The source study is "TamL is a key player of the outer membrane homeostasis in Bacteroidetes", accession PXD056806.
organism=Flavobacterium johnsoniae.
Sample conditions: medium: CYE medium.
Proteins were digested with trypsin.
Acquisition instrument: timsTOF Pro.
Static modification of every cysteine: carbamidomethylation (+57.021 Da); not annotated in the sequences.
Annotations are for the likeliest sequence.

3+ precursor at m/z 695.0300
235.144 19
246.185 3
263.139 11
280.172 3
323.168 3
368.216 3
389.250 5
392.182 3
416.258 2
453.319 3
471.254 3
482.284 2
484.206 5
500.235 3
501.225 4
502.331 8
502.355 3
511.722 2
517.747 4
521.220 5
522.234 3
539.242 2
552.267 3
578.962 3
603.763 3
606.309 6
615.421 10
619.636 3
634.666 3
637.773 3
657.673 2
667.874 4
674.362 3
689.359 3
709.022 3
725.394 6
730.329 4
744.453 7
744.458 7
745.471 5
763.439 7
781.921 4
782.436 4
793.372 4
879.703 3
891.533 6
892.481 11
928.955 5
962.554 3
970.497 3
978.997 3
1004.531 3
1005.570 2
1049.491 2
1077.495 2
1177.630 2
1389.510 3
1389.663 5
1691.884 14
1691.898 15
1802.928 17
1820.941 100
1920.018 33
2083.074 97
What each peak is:
a2	235.144
b2	263.139
y3	389.250
b3	392.182
y4	502.331
b8++	517.747
b4	521.220
y5	615.421
y11++	667.874
prec-NH3+++	689.359
y12++	725.394
y6	744.458
y13++	781.921
y7	891.533
y8	962.554
y14	1691.898
y15-H2O	1802.928
y15	1820.941
y16	1920.018
prec	2083.074
Match: YVEEIDRESAFEILNKK (confident, 99%)
Chemical formula: C93H147N23O31
Backbone bonds with an ion: 13 of 16
Precursor neutral mass: 2082.068 Da